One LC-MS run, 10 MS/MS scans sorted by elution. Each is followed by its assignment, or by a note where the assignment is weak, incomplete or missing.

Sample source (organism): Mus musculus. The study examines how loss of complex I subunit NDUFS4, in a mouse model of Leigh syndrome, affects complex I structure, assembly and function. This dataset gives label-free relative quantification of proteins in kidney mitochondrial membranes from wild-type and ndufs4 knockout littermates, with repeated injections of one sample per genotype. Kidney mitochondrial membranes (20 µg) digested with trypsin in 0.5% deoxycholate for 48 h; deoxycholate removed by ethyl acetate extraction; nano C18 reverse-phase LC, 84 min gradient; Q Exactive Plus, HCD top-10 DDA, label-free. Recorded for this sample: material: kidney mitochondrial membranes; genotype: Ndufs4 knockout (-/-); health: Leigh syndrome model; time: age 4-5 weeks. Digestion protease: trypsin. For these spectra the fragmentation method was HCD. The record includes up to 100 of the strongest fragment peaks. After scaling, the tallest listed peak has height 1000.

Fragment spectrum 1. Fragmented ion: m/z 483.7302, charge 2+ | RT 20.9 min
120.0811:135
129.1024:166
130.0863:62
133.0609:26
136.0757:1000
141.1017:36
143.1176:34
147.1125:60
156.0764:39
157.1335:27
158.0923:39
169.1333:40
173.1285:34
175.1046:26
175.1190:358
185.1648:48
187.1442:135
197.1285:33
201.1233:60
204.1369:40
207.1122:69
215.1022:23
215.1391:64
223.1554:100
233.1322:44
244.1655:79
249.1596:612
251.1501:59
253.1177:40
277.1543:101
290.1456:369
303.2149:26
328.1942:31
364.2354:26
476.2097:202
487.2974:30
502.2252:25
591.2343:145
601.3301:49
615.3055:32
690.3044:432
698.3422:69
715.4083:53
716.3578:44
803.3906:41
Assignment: YIVDADDR 99%
Elemental formula: C41H63N11O16
Bond coverage: 6 of 7
Labelled peaks:
136.0757: Y immonium
249.1596: a2+
690.3044: y6+
290.1456: y2+
175.1190: y1+
476.2097: y4+
591.2343: y5+
277.1543: b2+
803.3906: y7+
158.0923: y1-NH3+
215.1022: int(VD)

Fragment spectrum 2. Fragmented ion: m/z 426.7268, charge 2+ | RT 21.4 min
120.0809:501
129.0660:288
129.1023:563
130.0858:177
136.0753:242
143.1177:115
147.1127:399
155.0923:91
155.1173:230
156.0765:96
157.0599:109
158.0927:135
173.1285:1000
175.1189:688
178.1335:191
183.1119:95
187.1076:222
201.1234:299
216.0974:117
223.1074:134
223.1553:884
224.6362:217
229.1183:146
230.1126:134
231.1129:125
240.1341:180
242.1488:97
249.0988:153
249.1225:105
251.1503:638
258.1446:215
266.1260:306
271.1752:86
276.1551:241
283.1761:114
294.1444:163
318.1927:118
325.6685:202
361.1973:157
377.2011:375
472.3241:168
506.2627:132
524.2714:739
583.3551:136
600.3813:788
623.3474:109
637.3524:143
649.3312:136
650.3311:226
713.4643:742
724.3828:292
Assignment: GASIFTEK 99%
Elemental formula: C38H61N9O13
Bond coverage: 6 of 7
Labelled peaks:
524.2714: y4+
129.1023: y1-H2O+
120.0809: F immonium
147.1127: y1+
377.2011: y3+
724.3828: y6+
129.0660: b2+
276.1551: y2+
258.1446: y2-H2O+
130.0858: y1-NH3+
637.3524: y5+
506.2627: y4-H2O+
216.0974: b3+

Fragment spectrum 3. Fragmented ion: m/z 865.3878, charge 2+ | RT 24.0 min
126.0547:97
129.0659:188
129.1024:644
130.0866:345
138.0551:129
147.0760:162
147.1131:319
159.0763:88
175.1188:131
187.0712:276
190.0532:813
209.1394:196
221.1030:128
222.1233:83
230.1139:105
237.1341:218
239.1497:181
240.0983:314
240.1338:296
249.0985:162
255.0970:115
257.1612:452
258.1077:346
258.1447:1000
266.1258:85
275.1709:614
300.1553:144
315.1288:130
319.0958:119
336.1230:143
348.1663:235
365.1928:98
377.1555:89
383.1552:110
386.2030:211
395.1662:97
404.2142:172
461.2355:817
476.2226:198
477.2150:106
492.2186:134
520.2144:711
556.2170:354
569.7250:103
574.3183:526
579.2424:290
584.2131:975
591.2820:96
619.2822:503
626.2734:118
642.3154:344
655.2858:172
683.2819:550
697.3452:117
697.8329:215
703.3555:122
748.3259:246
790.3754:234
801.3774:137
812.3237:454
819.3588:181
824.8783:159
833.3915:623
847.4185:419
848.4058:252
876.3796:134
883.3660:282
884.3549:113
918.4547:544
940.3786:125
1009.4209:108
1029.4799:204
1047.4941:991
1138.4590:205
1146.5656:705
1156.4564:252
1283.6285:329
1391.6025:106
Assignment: [Acetyl]-M[Oxidation]EQHVEAGSELGEQK 99%
Elemental formula: C70H112N20O29S
Bond coverage: 14 of 14
Labelled peaks:
258.1447: y2-NH3+
1047.4941: y10+
584.2131: b4+
461.2355: y4+
190.0532: b1+
520.2144: b4-CH4SO+
1146.5656: y11+
129.1024: y1-H2O+
833.3915: precursor-CH4SO++
275.1709: y2+
683.2819: b5+
918.4547: y9+
574.3183: y5+
619.2822: b5-CH4SO+
812.3237: b6+
257.1612: y2-H2O+
847.4185: y8+
556.2170: a4+
258.1077: int(EQ)
130.0866: y1-NH3+
642.3154: y12++
1283.6285: y12+
147.1131: y1+
240.0983: int(EQ-H2O)
883.3660: b7+
187.0712: int(GE)
1156.4564: b10+
748.3259: b6-CH4SO+
237.1341: int(HV)
697.8329: y13-NH3++
386.2030: y3-H2O+
1029.4799: y10-H2O+
209.1394: int(HV-CO)
129.0659: int(AG)
819.3588: b7-CH4SO+
404.2142: y3+
655.2858: a5+
300.1553: int(VEA)
876.3796: b8-CH4SO+
315.1288: int(GEQ)
940.3786: b8+
703.3555: y6+
319.0958: b2+
626.2734: b11-H2O++
697.3452: y13-H2O++
255.0970: b2-CH4SO+
383.1552: b3-CH4SO+
1391.6025: b13-CH4SO+
230.1139: int(EQ-CO)
569.7250: b10-H2O++
365.1928: int(QHV)
395.1662: int(EQH)
377.1555: int(EQH-H2O)
159.0763: int(GE-CO)
266.1258: int(QH)

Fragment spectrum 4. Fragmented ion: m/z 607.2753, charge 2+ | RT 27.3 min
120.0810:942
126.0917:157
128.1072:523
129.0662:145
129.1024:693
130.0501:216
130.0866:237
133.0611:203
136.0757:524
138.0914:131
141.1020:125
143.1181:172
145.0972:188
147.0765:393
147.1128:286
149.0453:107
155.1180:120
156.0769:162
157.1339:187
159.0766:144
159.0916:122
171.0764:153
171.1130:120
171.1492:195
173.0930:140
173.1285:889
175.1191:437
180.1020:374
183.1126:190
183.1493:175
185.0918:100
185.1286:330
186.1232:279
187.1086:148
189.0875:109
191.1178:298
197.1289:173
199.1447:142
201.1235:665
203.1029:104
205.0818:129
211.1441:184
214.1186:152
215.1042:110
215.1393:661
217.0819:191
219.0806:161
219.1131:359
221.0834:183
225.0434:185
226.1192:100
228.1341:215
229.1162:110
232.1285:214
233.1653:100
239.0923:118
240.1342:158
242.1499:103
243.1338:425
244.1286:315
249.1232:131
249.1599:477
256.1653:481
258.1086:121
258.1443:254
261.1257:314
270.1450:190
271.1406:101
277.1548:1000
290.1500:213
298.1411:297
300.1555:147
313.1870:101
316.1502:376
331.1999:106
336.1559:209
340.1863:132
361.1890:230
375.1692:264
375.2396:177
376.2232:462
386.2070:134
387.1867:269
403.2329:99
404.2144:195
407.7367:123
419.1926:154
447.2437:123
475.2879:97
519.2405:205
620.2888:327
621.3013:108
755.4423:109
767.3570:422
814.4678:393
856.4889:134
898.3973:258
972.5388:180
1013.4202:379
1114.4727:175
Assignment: VTDMFTDQEK 99%
Elemental formula: C51H80N12O20S
Bond coverage: 8 of 9
Labelled peaks:
120.0810: F immonium
173.1285: a2+
129.1024: y1-H2O+
201.1235: b2+
767.3570: y6+
1013.4202: y8+
316.1502: b3+
620.2888: y5+
298.1411: b3-H2O+
147.1128: y1+
387.1867: y3-NH3+
898.3973: y7+
258.1443: y2-H2O+
130.0866: y1-NH3+
519.2405: y4+
404.2144: y3+
183.1126: b2-H2O+
1114.4727: y9+
386.2070: y3-H2O+
Probable co-eluting peptide: IEGTPLETVQK [z=2] - b2+ 243.1338, b3+ 300.1555, y4+ 475.2879, y7+ 814.4678, y9+ 972.5388

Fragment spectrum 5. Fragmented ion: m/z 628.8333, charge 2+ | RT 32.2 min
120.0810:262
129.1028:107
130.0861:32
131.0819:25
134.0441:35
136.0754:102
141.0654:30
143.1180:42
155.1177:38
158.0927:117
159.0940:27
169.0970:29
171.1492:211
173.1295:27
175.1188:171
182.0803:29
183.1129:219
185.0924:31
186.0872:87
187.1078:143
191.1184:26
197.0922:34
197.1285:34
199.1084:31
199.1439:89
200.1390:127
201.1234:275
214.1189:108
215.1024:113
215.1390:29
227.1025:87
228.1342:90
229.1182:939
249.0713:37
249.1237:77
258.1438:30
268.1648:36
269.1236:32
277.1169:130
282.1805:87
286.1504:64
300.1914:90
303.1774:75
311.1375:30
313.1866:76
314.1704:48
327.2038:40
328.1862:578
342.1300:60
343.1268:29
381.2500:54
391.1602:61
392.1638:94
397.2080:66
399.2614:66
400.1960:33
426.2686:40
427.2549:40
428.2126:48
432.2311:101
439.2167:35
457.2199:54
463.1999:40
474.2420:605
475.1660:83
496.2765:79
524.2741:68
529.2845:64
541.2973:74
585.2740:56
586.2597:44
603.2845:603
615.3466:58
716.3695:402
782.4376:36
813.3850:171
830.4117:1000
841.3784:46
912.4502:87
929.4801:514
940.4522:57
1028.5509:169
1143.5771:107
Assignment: IDVVNLEGNQR 99%
Elemental formula: C52H89N17O19
Bond coverage: 9 of 10
Labelled peaks:
830.4117: y7+
229.1182: b2+
474.2420: y4+
603.2845: y5+
328.1862: b3+
929.4801: y8+
716.3695: y6+
201.1234: a2+
171.1492: int(VV-CO)
175.1188: y1+
813.3850: y7-NH3+
1028.5509: y9+
187.1078: int(DV-CO)
200.1390: int(NL-CO)
158.0927: y1-NH3+
215.1024: int(DV)
214.1189: int(VN)
1143.5771: y10+
228.1342: int(NL)
300.1914: a3+
199.1439: int(VV)
912.4502: y8-NH3+
313.1866: int(VVN)
303.1774: y2+
541.2973: b5+
524.2741: b5-NH3+
399.2614: a4+
286.1504: y2-NH3+
585.2740: y5-H2O+
457.2199: y4-NH3+
428.2126: int(DVVN)
314.1704: int(DVV)
586.2597: y5-NH3+
327.2038: int(VNL)
427.2549: b4+
426.2686: int(VVNL)
400.1960: y3-NH3+
159.0940: y1-NH3+ isotope

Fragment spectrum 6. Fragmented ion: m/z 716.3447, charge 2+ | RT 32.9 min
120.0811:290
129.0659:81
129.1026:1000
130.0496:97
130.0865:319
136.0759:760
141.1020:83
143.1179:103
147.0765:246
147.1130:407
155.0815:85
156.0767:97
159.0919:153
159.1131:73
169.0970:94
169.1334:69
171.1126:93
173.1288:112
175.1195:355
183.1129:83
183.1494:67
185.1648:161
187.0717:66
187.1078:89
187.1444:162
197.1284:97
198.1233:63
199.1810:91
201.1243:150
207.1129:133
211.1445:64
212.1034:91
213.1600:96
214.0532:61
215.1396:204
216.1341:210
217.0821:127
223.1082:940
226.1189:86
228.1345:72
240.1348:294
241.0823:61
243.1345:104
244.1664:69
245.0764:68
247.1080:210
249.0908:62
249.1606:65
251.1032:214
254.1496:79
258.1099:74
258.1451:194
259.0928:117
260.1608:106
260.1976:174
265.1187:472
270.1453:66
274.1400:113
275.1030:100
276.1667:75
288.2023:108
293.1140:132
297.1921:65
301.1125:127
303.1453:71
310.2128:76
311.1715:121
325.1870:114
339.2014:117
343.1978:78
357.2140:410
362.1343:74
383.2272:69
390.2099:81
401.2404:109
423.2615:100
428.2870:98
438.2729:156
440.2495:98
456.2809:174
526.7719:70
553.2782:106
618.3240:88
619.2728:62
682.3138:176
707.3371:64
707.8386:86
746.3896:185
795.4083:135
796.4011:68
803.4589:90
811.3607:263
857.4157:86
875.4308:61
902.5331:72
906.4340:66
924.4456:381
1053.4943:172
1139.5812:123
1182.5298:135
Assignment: EYSKEGWEYLK 99%
Elemental formula: C67H94N14O21
Bond coverage: 7 of 10
Labelled peaks:
129.1026: y1-H2O+
136.0759: Y immonium
265.1187: a2+
147.1130: y1+
924.4456: y7+
130.0865: y1-NH3+
260.1976: y2+
159.0919: W immonium
795.4083: y6+
293.1140: b2+
1139.5812: y9+
275.1030: b2-H2O+
423.2615: y3+
707.8386: precursor-NH3++
362.1343: b3-H2O+
526.7719: y8++
906.4340: y7-H2O+
707.3371: precursor-H2O++
619.2728: b5-H2O+

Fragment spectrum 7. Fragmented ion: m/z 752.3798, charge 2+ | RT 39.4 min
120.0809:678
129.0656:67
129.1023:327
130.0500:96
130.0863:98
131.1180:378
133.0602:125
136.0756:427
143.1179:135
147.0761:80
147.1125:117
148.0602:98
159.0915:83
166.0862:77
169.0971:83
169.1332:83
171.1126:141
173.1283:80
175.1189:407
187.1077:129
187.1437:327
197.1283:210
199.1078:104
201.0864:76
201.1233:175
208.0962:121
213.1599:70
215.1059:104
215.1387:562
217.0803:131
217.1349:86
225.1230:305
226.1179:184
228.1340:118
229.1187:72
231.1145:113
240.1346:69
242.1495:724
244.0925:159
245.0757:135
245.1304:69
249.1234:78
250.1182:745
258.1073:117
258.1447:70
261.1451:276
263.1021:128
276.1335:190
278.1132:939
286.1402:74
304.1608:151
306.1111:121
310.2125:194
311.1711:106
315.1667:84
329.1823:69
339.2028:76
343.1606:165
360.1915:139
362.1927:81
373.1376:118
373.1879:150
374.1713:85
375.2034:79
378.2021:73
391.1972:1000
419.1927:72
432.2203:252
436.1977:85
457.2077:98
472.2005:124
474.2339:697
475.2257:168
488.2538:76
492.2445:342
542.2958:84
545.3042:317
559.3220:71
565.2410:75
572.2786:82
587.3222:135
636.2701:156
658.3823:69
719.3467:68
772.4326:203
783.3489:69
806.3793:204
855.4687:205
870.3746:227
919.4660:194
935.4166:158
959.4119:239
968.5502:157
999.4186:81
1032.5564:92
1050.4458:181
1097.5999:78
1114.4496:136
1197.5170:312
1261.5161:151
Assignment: VDQEIM[Oxidation]NIIQER 90%
Elemental formula: C62H106N18O23S
Bond coverage: 10 of 11
Labelled peaks:
175.1189: y1+
545.3042: y4+
432.2203: y3+
855.4687: y7-CH4SO+
772.4326: y6+
919.4660: y7+
343.1606: b3+
968.5502: y8-CH4SO+
304.1608: y2+
187.1077: a2+
472.2005: b4+
215.1059: b2+
1032.5564: y8+
315.1667: a3+
1097.5999: y9-CH4SO+
378.2021: y6-NH3++
658.3823: y5+

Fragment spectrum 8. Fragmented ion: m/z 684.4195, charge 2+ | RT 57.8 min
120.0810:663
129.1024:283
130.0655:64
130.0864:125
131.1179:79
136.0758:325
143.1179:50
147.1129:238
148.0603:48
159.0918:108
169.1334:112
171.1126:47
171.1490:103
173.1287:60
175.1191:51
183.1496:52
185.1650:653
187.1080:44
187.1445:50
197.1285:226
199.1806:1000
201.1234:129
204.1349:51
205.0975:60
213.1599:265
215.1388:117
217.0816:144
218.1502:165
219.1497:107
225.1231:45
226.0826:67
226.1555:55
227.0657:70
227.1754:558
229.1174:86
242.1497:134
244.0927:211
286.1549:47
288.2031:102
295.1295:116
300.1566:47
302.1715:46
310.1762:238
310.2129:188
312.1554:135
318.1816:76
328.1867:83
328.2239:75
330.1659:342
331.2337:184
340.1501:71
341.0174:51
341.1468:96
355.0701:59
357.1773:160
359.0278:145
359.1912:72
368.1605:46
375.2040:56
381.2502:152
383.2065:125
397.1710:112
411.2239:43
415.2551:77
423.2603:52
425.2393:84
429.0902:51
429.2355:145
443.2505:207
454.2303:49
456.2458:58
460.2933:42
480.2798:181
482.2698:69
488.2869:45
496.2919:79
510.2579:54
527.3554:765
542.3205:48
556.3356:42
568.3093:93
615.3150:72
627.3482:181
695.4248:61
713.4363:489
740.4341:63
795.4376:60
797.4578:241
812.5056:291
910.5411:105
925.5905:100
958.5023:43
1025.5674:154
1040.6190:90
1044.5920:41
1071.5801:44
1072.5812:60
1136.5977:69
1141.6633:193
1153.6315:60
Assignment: ILTDIVWPVIAK 99%
Elemental formula: C67H110N14O16
Bond coverage: 9 of 11
Labelled peaks:
199.1806: a2+
527.3554: y5+
227.1754: b2+
713.4363: y6+
330.1659: int(LTD)
812.5056: y7+
129.1024: y1-H2O+
147.1129: y1+
443.2505: b4+
1141.6633: y10+
310.2129: b3-H2O+
331.2337: y3+
218.1502: y2+
381.2502: int(PVIA)
429.2355: int(TDIV)
312.1554: int(LTD-H2O)
201.1234: y2-NH3+
383.2065: int(VWP)
130.0864: y1-NH3+
159.0918: W immonium
925.5905: y8+
1040.6190: y9+
425.2393: b4-H2O+
328.1867: int(DIV)
496.2919: int(IVWP)
415.2551: a4+
328.2239: b3+
556.3356: b5+

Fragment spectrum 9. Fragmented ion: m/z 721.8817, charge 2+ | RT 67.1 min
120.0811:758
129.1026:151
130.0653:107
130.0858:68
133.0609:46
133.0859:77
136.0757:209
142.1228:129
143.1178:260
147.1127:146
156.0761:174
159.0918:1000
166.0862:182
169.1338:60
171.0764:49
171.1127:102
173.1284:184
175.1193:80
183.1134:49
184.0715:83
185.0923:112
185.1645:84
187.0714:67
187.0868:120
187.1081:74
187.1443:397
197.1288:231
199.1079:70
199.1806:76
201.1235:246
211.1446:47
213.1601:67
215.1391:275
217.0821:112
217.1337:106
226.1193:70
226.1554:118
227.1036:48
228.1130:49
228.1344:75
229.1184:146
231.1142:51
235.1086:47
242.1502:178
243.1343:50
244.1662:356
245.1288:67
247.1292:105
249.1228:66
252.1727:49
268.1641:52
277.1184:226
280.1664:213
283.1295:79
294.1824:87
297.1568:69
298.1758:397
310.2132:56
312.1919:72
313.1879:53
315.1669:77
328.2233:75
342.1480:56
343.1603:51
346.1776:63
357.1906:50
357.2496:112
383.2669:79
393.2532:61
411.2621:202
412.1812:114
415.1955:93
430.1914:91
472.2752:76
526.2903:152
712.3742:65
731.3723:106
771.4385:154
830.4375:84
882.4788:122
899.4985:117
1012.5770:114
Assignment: unknown
Seems to contain ions of: ITTLLQWLDLPK [z=2] - y1+ 147.1127, b2+ 215.1391, y2+ 244.1662, y3+ 357.2496, y4+ 472.2752, y6+ 771.4385, y7+ 899.4985, y8+ 1012.5770

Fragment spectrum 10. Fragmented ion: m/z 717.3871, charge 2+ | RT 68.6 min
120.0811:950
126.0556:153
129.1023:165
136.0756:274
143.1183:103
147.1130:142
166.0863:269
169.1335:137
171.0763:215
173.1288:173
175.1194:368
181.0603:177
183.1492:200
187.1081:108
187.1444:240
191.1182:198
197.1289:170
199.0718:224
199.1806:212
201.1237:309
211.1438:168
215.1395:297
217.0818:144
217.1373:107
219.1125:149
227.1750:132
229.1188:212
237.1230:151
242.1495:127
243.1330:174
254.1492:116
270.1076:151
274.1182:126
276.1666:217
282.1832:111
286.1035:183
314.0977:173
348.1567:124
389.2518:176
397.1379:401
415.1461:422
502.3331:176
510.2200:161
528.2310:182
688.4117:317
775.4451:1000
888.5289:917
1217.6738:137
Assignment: ESDTLLSWILTR 99%
Elemental formula: C64H104N16O21
Bond coverage: 8 of 11
Labelled peaks:
775.4451: y6+
888.5289: y7+
415.1461: b4-H2O+
175.1194: y1+
688.4117: y5+
199.0718: b2-H2O+
276.1666: y2+
528.2310: b5-H2O+
502.3331: y4+
389.2518: y3+
314.0977: b3-H2O+
217.0818: b2+
1217.6738: y10+